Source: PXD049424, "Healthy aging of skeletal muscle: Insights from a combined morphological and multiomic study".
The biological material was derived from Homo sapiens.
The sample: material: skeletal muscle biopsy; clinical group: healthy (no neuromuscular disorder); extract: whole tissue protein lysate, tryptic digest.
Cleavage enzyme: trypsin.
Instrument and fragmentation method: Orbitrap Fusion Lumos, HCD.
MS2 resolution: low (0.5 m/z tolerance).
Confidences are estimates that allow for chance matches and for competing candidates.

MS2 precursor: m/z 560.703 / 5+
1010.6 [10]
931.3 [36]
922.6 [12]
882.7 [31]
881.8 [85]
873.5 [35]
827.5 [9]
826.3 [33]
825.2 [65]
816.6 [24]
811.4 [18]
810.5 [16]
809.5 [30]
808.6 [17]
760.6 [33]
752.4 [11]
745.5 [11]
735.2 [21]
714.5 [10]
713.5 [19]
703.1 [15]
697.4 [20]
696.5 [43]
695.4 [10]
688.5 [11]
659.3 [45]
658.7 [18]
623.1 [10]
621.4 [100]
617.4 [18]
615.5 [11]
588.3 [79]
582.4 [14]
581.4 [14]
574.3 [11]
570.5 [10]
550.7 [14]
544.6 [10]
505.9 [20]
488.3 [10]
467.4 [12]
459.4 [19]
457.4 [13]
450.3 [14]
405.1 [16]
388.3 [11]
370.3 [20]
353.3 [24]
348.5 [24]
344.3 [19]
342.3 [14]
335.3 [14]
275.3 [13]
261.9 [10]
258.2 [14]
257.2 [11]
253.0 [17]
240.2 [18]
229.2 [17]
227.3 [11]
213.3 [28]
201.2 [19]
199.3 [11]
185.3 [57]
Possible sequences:
- QKLPMDLLVLEDEKHHGAQSAALQK (99%)
Chemical formula: C122H203N35O38S | Intensity explained: 61% | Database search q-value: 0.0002 | From protein: Ankyrin repeat domain-containing protein 2 (ANKRD2, Q9GZV1) | Protein's organism: Homo sapiens
Assignments: 229.2 -> a2 | 240.2 -> b2-NH3 | 257.2 -> b2 | 258.2 -> y2-NH3 | 275.3 -> y2 | 342.3 -> a3 | 353.3 -> b3-NH3 | 370.3 -> b3 | 388.3 -> y3 | 450.3 -> b4-NH3 | 459.4 -> y4 | 467.4 -> b4 | 505.9 -> y10 2+ | 570.5 -> a5 | 574.3 -> y11 2+ | 581.4 -> b5-NH3 | 588.3 -> y16 3+ | 617.4 -> y6 | 621.4 -> y17 3+ | 695.4 -> b6-H2O | 696.5 -> y19 3+ or b6-NH3 | 703.1 -> y13 2+ | 713.5 -> b6 | 714.5 -> b6 isotope | 745.5 -> y7 | 760.6 -> y14 2+ | 809.5 -> b7-NH3 | 810.5 -> b7-NH3 isotope | 816.6 -> y8 | 825.2 -> y15 2+ | 873.5 -> y9 | 881.8 -> y16 2+ | 931.3 -> y17 2+ | 1010.6 -> y10